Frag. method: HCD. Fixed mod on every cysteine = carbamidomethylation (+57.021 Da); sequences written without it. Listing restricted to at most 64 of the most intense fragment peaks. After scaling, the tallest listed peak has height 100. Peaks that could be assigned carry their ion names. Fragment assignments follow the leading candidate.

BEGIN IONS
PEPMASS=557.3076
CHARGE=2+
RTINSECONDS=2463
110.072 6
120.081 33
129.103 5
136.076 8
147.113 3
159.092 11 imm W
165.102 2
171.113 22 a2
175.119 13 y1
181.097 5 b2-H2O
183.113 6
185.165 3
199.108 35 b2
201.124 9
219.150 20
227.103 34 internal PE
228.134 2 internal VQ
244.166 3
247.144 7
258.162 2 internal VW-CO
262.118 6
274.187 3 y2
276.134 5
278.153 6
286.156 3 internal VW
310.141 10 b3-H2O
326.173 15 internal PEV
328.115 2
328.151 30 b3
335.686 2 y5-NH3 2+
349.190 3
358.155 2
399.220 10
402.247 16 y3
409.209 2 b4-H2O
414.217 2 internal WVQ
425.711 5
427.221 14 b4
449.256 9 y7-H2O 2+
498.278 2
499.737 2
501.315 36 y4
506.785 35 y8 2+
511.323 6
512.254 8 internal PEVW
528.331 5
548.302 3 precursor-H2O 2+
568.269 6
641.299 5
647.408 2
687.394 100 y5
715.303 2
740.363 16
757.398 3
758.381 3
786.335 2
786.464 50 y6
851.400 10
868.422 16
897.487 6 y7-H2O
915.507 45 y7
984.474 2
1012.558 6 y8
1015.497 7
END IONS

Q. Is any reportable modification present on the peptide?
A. No.

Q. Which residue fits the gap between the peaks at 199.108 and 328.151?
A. The spacing of 129.043 matches glutamate (E), whose residue mass is 129.043.

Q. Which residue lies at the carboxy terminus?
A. Arginine, symbol R.

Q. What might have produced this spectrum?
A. TPEVWVQVR [secure]